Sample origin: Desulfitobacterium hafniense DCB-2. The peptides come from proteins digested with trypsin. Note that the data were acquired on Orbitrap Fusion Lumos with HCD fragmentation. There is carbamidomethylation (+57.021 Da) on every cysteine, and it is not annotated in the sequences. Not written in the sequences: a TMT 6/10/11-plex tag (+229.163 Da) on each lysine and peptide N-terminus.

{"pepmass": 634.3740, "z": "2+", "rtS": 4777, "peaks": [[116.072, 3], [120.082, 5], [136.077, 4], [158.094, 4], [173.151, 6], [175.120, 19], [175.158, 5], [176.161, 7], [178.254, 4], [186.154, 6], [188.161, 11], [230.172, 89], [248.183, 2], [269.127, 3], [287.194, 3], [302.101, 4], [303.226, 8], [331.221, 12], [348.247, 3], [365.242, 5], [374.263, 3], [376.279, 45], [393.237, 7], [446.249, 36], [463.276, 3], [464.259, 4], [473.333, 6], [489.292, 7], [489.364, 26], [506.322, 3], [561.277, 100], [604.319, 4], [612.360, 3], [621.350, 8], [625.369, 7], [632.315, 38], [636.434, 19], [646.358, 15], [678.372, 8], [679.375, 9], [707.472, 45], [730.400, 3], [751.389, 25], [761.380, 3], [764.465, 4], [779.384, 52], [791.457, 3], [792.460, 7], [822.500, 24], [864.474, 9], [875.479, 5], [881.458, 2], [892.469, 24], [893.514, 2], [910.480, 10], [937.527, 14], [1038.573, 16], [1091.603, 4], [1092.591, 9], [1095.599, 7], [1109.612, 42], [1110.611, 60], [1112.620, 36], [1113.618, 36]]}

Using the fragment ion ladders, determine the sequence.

For precursor m/z 634.3740 and charge 2+: neutral mass 1266.733 Da.

With water plus a proton (19.018) as the starting point, the y ladder from the C-terminus reads:
y1 376.279: +357.261 = K(+229.16)
y2 489.364: +113.085 = L/I
y3 636.434: +147.070 = F
y4 707.472: +71.038 = A
y5 822.500: +115.028 = D
y6 937.527: +115.027 = D
What remains between the final y ion and the whole peptide (MH+)? 330.21 = T with the terminal +229.16

Starting from a proton (1.007), the b series reads from the N-terminus:
b1 331.221: +330.214 = T with the terminal +229.16
b2 446.249: +115.028 = D
b3 561.277: +115.028 = D
b4 632.315: +71.038 = A
b5 779.384: +147.069 = F
b6 892.469: +113.085 = L/I
Spacing between the final b ion and MH+ minus water: 357.26 = K(+229.16)

This spectrum was matched to TDDAFLK, which has a computed mass of 1266.723 Da. Caveat: nothing in these steps tells L from I.

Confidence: almost certain
Explained peaks: b3 at 561.277; intact tag at 230.172; b5 at 779.384; y4 at 707.472; y1 at 376.279; b4 at 632.315; b2 at 446.249; y2 at 489.364; a5 at 751.389; y5 at 822.500; b6 at 892.469; y3 at 636.434; y6 at 937.527; b1 at 331.221; a6 at 864.474; a1 at 303.226; prec-H2O^2 at 625.369; immonium F at 120.082; a4 at 604.319; internal DDA at 302.101; b5-H2O at 761.380
Likely interfering peptide: YLDGLTAER (2+), giving y1 at 175.120; b2 at 506.322; b3 at 621.350; y6 at 646.358; b4 at 678.372; b5 at 791.457; b8 at 1092.591